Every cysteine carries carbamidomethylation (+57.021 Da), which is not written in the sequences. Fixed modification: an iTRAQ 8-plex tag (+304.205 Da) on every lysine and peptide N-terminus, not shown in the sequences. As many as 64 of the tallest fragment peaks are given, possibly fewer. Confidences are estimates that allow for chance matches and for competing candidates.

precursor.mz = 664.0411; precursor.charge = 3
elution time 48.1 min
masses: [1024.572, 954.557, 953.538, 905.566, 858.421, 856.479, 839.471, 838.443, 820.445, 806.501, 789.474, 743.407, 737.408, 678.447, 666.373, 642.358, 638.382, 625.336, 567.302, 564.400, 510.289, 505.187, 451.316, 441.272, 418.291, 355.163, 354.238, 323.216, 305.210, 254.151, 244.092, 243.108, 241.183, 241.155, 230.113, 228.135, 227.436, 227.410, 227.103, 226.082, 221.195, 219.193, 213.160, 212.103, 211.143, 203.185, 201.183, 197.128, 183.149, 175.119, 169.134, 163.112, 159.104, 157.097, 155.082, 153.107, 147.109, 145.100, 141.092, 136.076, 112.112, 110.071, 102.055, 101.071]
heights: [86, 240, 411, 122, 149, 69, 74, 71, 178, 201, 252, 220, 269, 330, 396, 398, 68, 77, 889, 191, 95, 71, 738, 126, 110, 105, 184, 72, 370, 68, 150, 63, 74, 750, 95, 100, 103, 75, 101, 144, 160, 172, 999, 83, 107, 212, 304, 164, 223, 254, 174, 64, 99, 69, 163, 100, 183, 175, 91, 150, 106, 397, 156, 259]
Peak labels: {"175.119": "y(1) +R", "642.358": "y(5)", "743.407": "y(6) +T", "856.479": "y(7) +L", "953.538": "y(8) +P", "1024.572": "y(9) +A", "567.302": "b(2) +FD", "666.373": "b(3) +V", "737.408": "b(4) +A", "838.443": "b(5) +T", "625.336": "y(5)-17", "839.471": "y(7)-17", "820.445": "b(5)-18", "638.382": "a(3)", "101.071": "imm Q", "102.055": "imm E", "305.210": "tag ion"}
Peptide matches:
- FDVATQAPLTPEQLR, 90%
Mods: only the fixed ones
Theoretical neutral mass: 1989.0838 Da
Precursor error: +8.9 ppm
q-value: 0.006
Neutral mass: 1989.101 Da
Stretches of unproven order: F1-D2, P11-L14

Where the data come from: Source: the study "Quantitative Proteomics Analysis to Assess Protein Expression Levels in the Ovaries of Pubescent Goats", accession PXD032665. In terms of species, the sample is from Capra hircus. Experimental condition: strain: Anhui white goat; material: ovary; itraq mix: prepubertal and pubertal ovaries. Protease: trypsin. Note that the instrument was Q Exactive HF.